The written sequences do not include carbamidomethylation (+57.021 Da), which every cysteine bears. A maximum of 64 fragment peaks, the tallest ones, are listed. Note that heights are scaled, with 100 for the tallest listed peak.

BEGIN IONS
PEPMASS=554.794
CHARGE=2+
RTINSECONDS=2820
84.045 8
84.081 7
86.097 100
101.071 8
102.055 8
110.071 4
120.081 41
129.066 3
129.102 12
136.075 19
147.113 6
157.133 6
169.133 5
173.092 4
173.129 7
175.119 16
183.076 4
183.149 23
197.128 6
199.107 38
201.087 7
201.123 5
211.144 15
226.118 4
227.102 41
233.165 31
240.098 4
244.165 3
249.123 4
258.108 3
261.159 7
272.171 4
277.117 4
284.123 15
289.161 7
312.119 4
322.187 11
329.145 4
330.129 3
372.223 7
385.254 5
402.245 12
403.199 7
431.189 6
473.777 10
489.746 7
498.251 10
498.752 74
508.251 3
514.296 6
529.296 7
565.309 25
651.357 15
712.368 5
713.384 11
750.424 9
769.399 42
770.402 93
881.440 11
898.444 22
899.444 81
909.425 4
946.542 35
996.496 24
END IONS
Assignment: LPEGFYINR
Estimated confidence: very high, 99%
Molecular formula: C52H77N13O14
Calculated mass: 1107.5713 Da
Backbone bonds with an ion: 7 of 8
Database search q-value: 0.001
Taxon: Sordaria macrospora
Peptide ends: one end was not made by the enzyme
Stretches of unproven order: G4-F5
Annotation: y1 +R at 175.12 | y2 +N at 289.16 | y3 +I at 402.25 | y4 +Y at 565.31 | y6 +GF at 769.40 | y7 +E at 898.44 | y8(2+) +P at 498.25 | b2 +LP at 211.14 | a2 at 183.15 | PEG internal at 284.12 | PEGF internal at 431.19 | immonium E-18 at 84.05 | immonium L/I at 86.10 | immonium E at 102.06 | immonium F at 120.08 | immonium Y at 136.08

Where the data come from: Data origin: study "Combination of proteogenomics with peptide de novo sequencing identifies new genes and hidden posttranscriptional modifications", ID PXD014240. The biological source of the sample is Sordaria macrospora. Sample details: strain: R19027 (wild type); genotype: wild type; genome: PRJNA391581; material: mycelium; time: 7 days; medium: BMM liquid medium; method: trypsin digestion, pH 8. The proteins underwent trypsin digestion.